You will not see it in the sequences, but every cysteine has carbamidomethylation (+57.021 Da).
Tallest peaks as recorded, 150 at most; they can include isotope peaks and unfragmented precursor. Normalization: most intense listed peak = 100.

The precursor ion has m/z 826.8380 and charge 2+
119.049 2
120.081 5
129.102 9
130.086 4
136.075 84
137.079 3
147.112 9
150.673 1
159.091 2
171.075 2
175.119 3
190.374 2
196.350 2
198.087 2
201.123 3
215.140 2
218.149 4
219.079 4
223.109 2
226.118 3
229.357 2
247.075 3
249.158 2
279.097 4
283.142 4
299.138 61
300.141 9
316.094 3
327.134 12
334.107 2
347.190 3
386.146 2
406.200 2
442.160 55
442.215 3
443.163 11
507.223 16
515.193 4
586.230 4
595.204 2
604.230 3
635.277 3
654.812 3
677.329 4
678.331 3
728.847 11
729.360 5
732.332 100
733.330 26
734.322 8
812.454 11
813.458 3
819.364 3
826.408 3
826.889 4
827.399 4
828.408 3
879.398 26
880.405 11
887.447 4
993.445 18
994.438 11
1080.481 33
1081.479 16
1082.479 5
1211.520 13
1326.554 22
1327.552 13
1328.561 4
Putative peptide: YYDMSNFPQCEAK - 99%
Chemical formula: C72H101N17O24S2 | Calculated mass: 1651.6647 Da | Precursor error: -2.0 ppm | Share of listed intensity explained: 84% | Cleavages seen: 11 of 12 | From protein: ATP-dependent RNA helicase DHX15 (DHX15, O43143) | Taxon: Homo sapiens
Explained peaks: 120.081 imm. F, 129.102 y1-H2O, 130.086 y1-NH3, 136.075 imm. Y, 137.079 imm. Y iso1, 147.112 y1, 201.123 y2-NH3, 218.149 y2, 219.079 MS internal, 226.118 PQ internal, 247.075 DM internal, 279.097 YD internal, 299.138 a2, 300.141 a2 iso1, 316.094 DMS-H2O internal, 327.134 b2, 334.107 DMS internal, 347.190 y3, 386.146 PQC internal, 442.160 b3, 443.163 b3 iso1, 507.223 y4, 515.193 PQCE internal, 586.230 PQCEA internal, 635.277 y5, 732.332 y6, 733.330 y6 iso1, 879.398 y7, 880.405 y7 iso1, 993.445 y8, 1080.481 y9, 1081.479 y9 iso1, 1082.479 y9 iso2, 1211.520 y10, 1326.554 y11, 1327.552 y11 iso1, 1328.561 y11 iso2

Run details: The sample is from Homo sapiens. The sample: strain: K562; treatment: none (nuclear proteome); extract: nuclear extract, FASP digest; method: label-free, SAX fractionation; fraction: SAX pH 6. The data were collected using HCD fragmentation.